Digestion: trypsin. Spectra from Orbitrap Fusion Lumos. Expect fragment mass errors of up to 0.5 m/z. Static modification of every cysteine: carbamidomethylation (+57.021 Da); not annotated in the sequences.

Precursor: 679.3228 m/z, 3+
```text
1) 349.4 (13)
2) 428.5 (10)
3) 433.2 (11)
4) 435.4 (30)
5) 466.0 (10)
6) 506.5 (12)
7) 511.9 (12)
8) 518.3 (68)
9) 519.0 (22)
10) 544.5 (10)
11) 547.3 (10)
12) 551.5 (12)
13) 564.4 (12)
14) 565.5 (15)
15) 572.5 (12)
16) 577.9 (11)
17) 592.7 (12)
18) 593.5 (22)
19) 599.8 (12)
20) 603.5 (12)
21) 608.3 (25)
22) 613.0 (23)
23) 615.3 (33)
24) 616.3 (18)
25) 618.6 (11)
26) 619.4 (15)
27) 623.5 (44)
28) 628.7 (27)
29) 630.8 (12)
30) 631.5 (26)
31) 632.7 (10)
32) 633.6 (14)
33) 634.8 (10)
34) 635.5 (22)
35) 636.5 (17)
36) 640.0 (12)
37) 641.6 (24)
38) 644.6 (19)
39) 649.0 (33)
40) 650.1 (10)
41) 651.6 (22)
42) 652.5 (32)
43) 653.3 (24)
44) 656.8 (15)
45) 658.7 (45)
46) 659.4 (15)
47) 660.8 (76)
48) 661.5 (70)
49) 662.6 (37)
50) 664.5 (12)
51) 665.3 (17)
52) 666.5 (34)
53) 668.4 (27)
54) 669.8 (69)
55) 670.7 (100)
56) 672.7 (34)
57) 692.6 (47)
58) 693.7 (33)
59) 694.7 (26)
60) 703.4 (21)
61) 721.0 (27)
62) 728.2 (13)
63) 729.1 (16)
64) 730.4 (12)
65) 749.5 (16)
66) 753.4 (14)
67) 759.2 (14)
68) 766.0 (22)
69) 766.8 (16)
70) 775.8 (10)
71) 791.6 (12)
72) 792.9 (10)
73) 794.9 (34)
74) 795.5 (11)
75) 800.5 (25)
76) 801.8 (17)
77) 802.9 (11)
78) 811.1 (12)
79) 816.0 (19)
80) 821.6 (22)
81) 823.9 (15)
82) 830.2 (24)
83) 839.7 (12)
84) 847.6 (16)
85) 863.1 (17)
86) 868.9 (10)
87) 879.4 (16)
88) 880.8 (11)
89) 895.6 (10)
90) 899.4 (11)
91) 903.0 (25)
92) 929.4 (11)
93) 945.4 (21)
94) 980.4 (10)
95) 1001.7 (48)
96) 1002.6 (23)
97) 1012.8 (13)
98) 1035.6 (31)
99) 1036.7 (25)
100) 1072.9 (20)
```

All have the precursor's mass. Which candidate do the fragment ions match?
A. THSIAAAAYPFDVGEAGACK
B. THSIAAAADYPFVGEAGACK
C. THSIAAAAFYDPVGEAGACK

B

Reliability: 99%
Fragment matches: y10++ (518.3) | b10+ (1001.7) | y7+ or b14-H2O++ (692.6) | b12++ (623.5) | b7+ (652.5) | y10+ (1035.6) | y4+ (435.4) | y10+ isotope (1036.7) | b17++ (830.2) | b10+ isotope (1002.6) | b15++ (766.0) | y8+ (791.6) | y5+ (506.5)